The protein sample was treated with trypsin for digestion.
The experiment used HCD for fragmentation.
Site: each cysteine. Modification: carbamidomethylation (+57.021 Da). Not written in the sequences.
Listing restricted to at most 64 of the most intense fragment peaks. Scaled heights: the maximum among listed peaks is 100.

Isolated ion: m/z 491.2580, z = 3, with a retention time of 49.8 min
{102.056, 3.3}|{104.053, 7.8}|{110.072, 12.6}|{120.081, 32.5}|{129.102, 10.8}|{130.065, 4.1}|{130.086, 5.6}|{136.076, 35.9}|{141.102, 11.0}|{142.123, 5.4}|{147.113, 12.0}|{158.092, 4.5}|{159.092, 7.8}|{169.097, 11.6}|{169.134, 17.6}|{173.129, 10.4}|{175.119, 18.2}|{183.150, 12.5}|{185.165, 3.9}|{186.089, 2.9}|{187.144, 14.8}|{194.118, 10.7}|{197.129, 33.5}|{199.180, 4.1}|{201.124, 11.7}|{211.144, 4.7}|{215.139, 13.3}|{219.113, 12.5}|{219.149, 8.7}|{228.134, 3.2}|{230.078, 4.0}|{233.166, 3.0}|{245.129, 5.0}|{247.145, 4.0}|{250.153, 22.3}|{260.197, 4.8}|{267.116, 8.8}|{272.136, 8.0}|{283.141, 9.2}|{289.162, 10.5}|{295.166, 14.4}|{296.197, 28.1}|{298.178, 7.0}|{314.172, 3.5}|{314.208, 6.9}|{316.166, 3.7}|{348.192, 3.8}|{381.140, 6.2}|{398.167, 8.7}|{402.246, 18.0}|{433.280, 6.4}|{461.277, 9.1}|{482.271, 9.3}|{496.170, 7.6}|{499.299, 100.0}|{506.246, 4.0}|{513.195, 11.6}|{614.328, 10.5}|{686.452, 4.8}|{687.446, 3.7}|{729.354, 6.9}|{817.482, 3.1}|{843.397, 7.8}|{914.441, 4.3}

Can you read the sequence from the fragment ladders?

The 3+ precursor ion, m/z 491.2580, has neutral mass 1470.752 Da.

With water plus a proton (19.018) as the starting point, the y ladder from the C-terminus reads:
y1 175.119: +156.101 = R
y2 289.162: +114.043 = N
y3 402.246: +113.084 = L/I
y4 499.299: +97.053 = P
y5 614.328: +115.029 = D
y6 729.354: +115.026 = D
y7 843.397: +114.043 = N
y8 914.441: +71.044 = A
Delta (MH+ - last y): 557.32 = an unassigned stretch

b series, N-terminal end first, starting from the mass of a proton (1.007):
b2 215.139: +214.132 = a gap that could be L/I + T
b3 314.208: +99.069 = V
b4 461.277: +147.069 = F

The complement of y 914.441 lies 97.05 from b 461.277: P

Result: [gap 214.132]VFPANDDPLNR, incomplete where a mass is shown. Leu and Ile weigh the same, so both are written L.

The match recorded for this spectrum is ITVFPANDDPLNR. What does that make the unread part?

The gap of 214.132 is IT, calculated 214.132.
Peptide mass: 1470.747 Da (calculated).

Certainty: 0.99
Identified fragments: y1 175.119 | y2 289.162 | y3 402.246 | y4 499.299 | y4^2 250.153 | y5 614.328 | y6 729.354 | y7 843.397 | y8 914.441 | y9^2 506.246 | b2 215.139 | b3 314.208 | b4 461.277 | y1-17 158.092 | y2-17 272.136 | y4-17 482.271 | b2-18 197.129 | b3-18 296.197 | a2 187.144 | a4 433.280 | internal PA-28 141.102 | internal PA 169.097 | internal TV-28 173.129 | internal PL-28 183.150 | internal AN 186.089 | internal TV 201.124 | internal PL 211.144 | internal VF-28 219.149 | internal LN 228.134 | internal ND 230.078 | internal FP 245.129 | internal VF 247.145 | internal PAN 283.141 | internal FPA 316.166 | internal TVF 348.192 | internal PAND 398.167 | internal PANDD 513.195 | imm F 120.081